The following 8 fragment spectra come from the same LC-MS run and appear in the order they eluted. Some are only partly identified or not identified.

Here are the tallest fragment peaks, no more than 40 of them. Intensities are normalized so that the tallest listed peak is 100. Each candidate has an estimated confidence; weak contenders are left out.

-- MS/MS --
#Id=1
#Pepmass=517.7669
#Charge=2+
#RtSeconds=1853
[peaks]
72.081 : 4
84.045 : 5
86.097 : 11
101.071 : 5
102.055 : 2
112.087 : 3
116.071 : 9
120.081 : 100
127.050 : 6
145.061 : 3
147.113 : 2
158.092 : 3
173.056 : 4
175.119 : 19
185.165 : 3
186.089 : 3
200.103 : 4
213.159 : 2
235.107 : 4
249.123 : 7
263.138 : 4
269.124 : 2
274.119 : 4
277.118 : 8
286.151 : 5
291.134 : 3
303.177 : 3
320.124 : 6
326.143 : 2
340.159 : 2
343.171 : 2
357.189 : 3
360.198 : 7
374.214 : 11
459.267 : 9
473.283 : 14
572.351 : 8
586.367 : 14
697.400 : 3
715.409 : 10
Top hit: GDFELVAQR, likely; alternatively GDFELLGQR, long shot
Different peptides fit this precursor.
Annotated peaks under the best match: 175.119 = y1+ | 303.177 = y2+ | 374.214 = y3+ | 473.283 = y4+ | 586.367 = y5+ | 715.409 = y6+ | 173.056 = b2+ | 320.124 = b3+ | 158.092 = y1-NH3+ | 286.151 = y2-NH3+ | 357.189 = y3-NH3+ | 697.400 = y6-H2O+ | 145.061 = a2+ | 185.165 = internal LV-CO | 200.103 = internal AQ | 213.159 = internal LV | 249.123 = internal FE-CO | 277.118 = internal FE | 72.081 = Imm-V | 84.045 = Imm-E-H2O | 86.097 = Imm-L/I | 101.071 = Imm-Q | 102.055 = Imm-E | 112.087 = Imm-R-NH3 | 120.081 = Imm-F

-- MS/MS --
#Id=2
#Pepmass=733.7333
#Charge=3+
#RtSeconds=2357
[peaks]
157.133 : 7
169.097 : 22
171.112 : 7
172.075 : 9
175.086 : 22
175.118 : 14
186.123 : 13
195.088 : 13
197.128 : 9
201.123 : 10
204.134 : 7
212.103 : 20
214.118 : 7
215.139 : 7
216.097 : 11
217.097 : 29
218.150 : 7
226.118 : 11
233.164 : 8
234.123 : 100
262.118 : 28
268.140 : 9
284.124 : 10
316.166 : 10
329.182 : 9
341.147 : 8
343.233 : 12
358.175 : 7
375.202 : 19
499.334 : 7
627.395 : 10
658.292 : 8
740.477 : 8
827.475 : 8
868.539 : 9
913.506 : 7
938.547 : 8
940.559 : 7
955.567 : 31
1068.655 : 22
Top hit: NFLAGDK[Carbamidomethyl]DNVISQIQRPVK, long shot; alternatively NFLAGD[Carbamidomethyl]KDNVISQIQRPVK, long shot; alternatively NFLAGDKD[Carbamidomethyl]NVISQIQRPVK, long shot
The doubt is over which residue is modified.
Annotated peaks under the best match: 343.233 = y3+ | 499.334 = y4+ | 627.395 = y5+ | 740.477 = y6+ | 868.539 = y7+ | 955.567 = y8+ | 1068.655 = y9+ | 262.118 = b2+ | 375.202 = b3+ | 938.547 = y8-NH3+ | 358.175 = b3-NH3+ | 234.123 = a2+ | 186.123 = internal NV-CO | 197.128 = internal PV | 201.123 = internal IS | 214.118 = internal NV | 216.097 = internal SQ | 329.182 = internal ISQ

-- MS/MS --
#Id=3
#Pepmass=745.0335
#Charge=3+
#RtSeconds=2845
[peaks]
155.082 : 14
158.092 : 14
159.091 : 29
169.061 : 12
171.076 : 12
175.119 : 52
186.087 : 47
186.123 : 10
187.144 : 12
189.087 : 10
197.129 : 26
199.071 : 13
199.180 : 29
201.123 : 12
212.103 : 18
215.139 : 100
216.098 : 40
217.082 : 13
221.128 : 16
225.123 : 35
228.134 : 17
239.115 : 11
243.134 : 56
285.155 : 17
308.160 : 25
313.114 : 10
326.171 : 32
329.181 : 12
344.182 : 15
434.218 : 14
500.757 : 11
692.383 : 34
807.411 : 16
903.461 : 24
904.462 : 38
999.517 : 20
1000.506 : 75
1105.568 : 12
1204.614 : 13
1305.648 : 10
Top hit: IESEGGLIETWNPN[Deamidated]NKQFR, very likely
Backbone bonds with an ion: 5 of 18
Order not fixed by the main ion series: I1-E2, S3-N12, N15-F18
Annotated peaks: 175.119 = y1+ | 692.383 = y5+ | 807.411 = y6+ | 904.462 = y7+ | 243.134 = b2+ | 158.092 = y1-NH3+ | 225.123 = b2-H2O+ | 215.139 = a2+ | 228.134 = internal GGL | 326.171 = internal IET-H2O | 344.182 = internal IET | 159.091 = Imm-W

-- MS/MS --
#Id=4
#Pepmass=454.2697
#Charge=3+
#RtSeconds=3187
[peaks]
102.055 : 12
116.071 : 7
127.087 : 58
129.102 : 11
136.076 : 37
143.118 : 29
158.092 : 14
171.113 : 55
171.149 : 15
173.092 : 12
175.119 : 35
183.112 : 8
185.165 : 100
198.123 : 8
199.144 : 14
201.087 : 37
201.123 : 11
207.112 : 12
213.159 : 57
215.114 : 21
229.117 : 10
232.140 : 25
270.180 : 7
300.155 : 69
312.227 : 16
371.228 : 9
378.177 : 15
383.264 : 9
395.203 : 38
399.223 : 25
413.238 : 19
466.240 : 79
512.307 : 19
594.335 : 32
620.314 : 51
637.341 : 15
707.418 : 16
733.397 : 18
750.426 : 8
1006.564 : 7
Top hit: IVVAEVIK[Carbamyl]AYGR, very likely
Backbone bonds with an ion: 10 of 11
Order not fixed by the main ion series: I1-V2
Annotated peaks: 175.119 = y1+ | 232.140 = y2+ | 395.203 = y3+ | 466.240 = y4+ | 637.341 = y5+ | 750.426 = y6+ | 213.159 = b2+ | 312.227 = b3+ | 383.264 = b4+ | 512.307 = b5+ | 158.092 = y1-NH3+ | 215.114 = y2-NH3+ | 378.177 = y3-NH3+ | 620.314 = y5-NH3+ | 733.397 = y6-NH3+ | 185.165 = a2+ | 143.118 = internal VA-CO | 171.113 = internal VA | 171.149 = internal VV-CO | 173.092 = internal AE-CO | 199.144 = internal VV | 201.087 = internal AE | 201.123 = internal EV-CO | 229.117 = internal EV | 270.180 = internal VVA | 300.155 = internal VAE | 399.223 = internal VVAE | 413.238 = internal AEVI | 102.055 = Imm-E | 136.076 = Imm-Y

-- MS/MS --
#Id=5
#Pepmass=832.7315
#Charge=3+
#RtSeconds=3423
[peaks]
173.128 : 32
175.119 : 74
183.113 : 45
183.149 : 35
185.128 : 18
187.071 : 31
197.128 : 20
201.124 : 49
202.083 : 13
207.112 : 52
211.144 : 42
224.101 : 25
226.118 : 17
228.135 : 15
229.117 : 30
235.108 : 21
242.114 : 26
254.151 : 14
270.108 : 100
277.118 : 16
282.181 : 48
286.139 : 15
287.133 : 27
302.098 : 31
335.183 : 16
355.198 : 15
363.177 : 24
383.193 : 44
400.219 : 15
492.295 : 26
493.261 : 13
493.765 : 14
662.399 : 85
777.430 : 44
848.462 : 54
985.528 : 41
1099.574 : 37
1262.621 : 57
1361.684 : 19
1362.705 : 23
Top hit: [Carbamyl]-KDIASFEDGEVYNHADAVGFIR, toss-up; alternatively K[Carbamyl]DIASFEDGEVYNHADAVGFIR, long shot
The doubt is over which residue is modified.
Annotated peaks under the best match: 175.119 = y1+ | 492.295 = y4+ | 662.399 = y6+ | 777.430 = y7+ | 848.462 = y8+ | 985.528 = y9+ | 493.261 = y9++ | 1099.574 = y10+ | 1262.621 = y11+ | 1361.684 = y12+ | 287.133 = b2+ | 400.219 = b3+ | 270.108 = b2-NH3+ | 383.193 = b3-NH3+ | 185.128 = internal IA | 187.071 = internal GE | 201.124 = internal DI-CO | 207.112 = internal SF-CO | 228.135 = internal AVG | 229.117 = internal DI | 235.108 = internal SF | 277.118 = internal FE | 286.139 = internal GEV | 302.098 = internal EDG | 493.765 = y9++ 13C

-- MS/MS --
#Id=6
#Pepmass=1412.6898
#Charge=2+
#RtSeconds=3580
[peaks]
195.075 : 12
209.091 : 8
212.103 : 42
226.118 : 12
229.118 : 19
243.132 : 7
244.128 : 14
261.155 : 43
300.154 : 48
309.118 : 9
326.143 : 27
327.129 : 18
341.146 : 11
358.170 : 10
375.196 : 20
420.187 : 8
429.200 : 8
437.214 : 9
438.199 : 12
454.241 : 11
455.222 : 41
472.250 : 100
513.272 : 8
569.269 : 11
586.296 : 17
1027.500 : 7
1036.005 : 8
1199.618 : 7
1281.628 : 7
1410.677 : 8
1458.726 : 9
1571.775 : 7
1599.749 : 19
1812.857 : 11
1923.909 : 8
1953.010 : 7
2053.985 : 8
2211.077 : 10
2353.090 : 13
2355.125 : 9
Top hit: LDALEPDNRIESEGGLIETWNPNNK, very likely
Backbone bonds with an ion: 7 of 24
Order not fixed by the main ion series: L1-D2, L4-D7, N8-W20, N24-K25
Annotated peaks: 261.155 = y2+ | 375.196 = y3+ | 472.250 = y4+ | 586.296 = y5+ | 1036.005 = y18++ | 229.118 = b2+ | 300.154 = b3+ | 2353.090 = b21+ | 244.128 = y2-NH3+ | 358.170 = y3-NH3+ | 454.241 = y4-H2O+ | 455.222 = y4-NH3+ | 569.269 = y5-NH3+ | 2053.985 = y18-NH3+ | 1027.500 = y18-NH3++ | 212.103 = internal NP | 243.132 = internal LE | 326.143 = internal NPN | 327.129 = internal PDN | 429.200 = internal DALE | 513.272 = internal NRIE

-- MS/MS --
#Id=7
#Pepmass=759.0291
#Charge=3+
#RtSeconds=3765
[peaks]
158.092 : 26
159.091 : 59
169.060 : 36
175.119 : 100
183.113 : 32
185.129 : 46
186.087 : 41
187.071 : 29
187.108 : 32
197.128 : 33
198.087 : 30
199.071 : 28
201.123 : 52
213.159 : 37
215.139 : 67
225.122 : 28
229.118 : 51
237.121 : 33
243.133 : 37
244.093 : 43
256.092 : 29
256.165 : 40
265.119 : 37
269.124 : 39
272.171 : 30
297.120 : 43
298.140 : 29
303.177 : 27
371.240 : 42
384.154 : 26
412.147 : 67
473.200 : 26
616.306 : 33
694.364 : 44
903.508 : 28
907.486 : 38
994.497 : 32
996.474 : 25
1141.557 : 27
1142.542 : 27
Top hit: EGGADVIETYVFWNGHEPVR, very likely
Backbone bonds with an ion: 6 of 19
Order not fixed by the main ion series: E1-G2, A4-V11, F12-N14, G15-E17, P18-V19
Annotated peaks: 175.119 = y1+ | 371.240 = y3+ | 694.364 = y6+ | 1141.557 = y9+ | 187.071 = b2+ | 244.093 = b3+ | 158.092 = y1-NH3+ | 169.060 = b2-H2O+ | 297.120 = b4-H2O+ | 412.147 = b5-H2O+ | 186.087 = internal GGA | 159.091 = Imm-W

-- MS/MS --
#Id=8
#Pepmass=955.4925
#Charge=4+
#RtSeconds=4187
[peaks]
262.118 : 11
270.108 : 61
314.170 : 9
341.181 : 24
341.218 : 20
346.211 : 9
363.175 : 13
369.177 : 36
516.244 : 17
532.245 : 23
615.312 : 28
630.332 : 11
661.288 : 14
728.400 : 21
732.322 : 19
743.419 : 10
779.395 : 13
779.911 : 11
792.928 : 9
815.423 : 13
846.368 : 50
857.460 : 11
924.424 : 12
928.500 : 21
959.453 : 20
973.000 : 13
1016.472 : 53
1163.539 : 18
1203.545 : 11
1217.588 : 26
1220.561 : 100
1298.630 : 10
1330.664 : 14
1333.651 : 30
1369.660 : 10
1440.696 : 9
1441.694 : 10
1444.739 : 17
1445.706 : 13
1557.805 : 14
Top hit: LSPGDVFVIPAGHPVAINASSDLNLIGFGINAENNER with an M+1 precursor, likely
Annotated peaks: 532.245 = y4+ | 661.288 = y5+ | 732.322 = y6+ | 846.368 = y7+ | 959.453 = y8+ | 1016.472 = y9+ | 1163.539 = y10+ | 1220.561 = y11+ | 1333.651 = y12+ | 1445.706 = y28++ | 815.423 = b8+ | 928.500 = b9+ | 1203.545 = y11-NH3+ | 262.118 = internal GFG | 270.108 = internal PGD | 341.218 = internal LNL | 346.211 = internal VFV | 363.175 = internal PAGH | 369.177 = internal PGDV | 516.244 = internal PGDVF | 615.312 = internal PGDVFV

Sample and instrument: The protein sample was treated with trypsin for digestion. Fragmentation method: HCD.